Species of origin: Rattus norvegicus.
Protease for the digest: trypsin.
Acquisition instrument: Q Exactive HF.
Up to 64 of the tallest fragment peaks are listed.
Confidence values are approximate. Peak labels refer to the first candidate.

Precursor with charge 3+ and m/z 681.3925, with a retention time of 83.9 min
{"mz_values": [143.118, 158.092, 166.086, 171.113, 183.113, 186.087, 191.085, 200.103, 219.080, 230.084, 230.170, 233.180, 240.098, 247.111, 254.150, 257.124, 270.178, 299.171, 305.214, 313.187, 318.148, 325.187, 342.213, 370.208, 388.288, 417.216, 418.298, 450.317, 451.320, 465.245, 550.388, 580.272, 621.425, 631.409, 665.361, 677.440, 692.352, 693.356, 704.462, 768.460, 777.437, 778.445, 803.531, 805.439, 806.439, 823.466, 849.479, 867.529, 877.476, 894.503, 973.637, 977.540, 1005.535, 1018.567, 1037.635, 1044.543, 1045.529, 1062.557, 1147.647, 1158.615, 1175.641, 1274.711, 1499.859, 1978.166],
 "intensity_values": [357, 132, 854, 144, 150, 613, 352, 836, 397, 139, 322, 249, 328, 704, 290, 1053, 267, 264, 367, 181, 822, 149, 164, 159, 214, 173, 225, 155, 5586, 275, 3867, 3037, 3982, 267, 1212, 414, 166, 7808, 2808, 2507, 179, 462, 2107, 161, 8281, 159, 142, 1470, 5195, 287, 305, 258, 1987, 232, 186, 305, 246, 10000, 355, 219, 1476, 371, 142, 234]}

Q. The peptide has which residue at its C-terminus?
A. Lysine, written K.

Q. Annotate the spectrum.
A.
143.118	int. GI-CO
158.092	int. QG-CO
171.113	int. GI
186.087	int. QG
191.085	int. M(+15.99)A-CO
200.103	int. AQ
219.080	int. M(+15.99)A
247.111	int. VM(+15.99)
257.124	int. AQG
299.171	int. QGI
305.214	intact tag
313.187	int. IAQ
318.148	int. VM(+15.99)A
370.208	int. IAQG
417.216	int. GIVM(+15.99)
451.320	y1
465.245	b1
550.388	y2
580.272	b2
621.425	y3
665.361	a3
693.356	b3
704.462	y4-CH4SO
768.460	y4
778.445	a4
803.531	y5-CH4SO
806.439	b4
849.479	a5
867.529	y5
877.476	b5
973.637	y7-CH4SO
977.540	a6
1005.535	b6
1037.635	y7
1044.543	b7-H2O
1045.529	b7-NH3
1062.557	b7
1147.647	a8
1158.615	b8-NH3
1175.641	b8
1274.711	b9

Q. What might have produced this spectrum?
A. (+304.21)-C(+57.02)DIIAQGIVM(+15.99)AVK(+304.21) (firm, 99%)

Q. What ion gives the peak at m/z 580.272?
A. Ion: b2. m/z: 580.272. Corresponds to the first 2 residues (CD), charge 1+.

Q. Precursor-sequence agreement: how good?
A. Theory gives m/z 681.3926; the error is then -0.2 ppm.